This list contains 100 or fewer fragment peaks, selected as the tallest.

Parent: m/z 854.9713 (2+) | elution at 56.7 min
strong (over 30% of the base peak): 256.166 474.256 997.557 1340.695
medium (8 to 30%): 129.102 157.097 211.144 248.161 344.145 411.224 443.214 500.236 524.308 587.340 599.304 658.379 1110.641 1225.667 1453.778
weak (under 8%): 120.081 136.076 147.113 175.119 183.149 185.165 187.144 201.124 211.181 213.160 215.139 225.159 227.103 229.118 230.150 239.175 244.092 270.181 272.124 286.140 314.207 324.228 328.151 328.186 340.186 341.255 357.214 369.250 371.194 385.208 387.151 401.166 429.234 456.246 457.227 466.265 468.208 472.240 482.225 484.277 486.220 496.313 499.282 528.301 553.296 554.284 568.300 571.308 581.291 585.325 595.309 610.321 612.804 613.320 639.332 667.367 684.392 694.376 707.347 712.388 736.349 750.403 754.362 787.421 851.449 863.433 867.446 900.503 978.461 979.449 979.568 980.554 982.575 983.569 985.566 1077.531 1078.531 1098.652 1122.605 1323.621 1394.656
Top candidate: GVVIN(+0.98)DIPLEALPETK
Match probability: 0.99
Alternative assignments: -
Modified residues: deamidation on N5 | Chemical formula: C77H129N17O26 | Theoretical neutral mass: 1707.9295 Da | Bond coverage: 13 of 15 | Organism: Synechocystis sp. | Observed mass: 1707.928 Da
Labelled peaks: y1 at 147.113, y2 at 248.161, y4 at 474.256, y5 at 587.340, y6 at 658.379, y7 at 787.421, y8 at 900.503, y9 at 997.557, y9²⁺ at 499.282, y10 at 1110.641, y11 at 1225.667, y12 at 1340.695, y13 at 1453.778, b2 at 157.097, b3 at 256.166, b4 at 369.250, b5 at 484.277, b6 at 599.304, b7 at 712.388, b11 at 1122.605, y2-H2O at 230.150, y4-H2O at 456.246, y4-NH3 at 457.227, b5-H2O at 466.265, b6-H2O at 581.291, b7-H2O at 694.376, a2 at 129.102, a4 at 341.255, a6 at 571.308, a7 at 684.392, internal-IP-CO at 183.149, internal-VI-CO at 185.165, internal-IN(+0.98)-CO at 201.124, internal-IP at 211.144, internal-VI at 213.160, internal-PE at 227.103, internal-IN(+0.98) at 229.118, internal-IPL at 324.228, internal-PET at 328.151, internal-VIN(+0.98) at 328.186, internal-PLE at 340.186, internal-IN(+0.98)D at 344.145, internal-PLEA at 411.224, internal-VIN(+0.98)D at 443.214, internal-PLEAL at 524.308

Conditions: organism=Synechocystis sp. PCC 6803 substr. GT-I. Sample details: strain: PCC 6803 substrain GT-I; material: cells; medium: BG-11; setting: turbidostat photobioreactor, artificial day-night light regime, 7% CO2. Proteins were digested with trypsin. These are HCD spectra acquired on Q Exactive HF.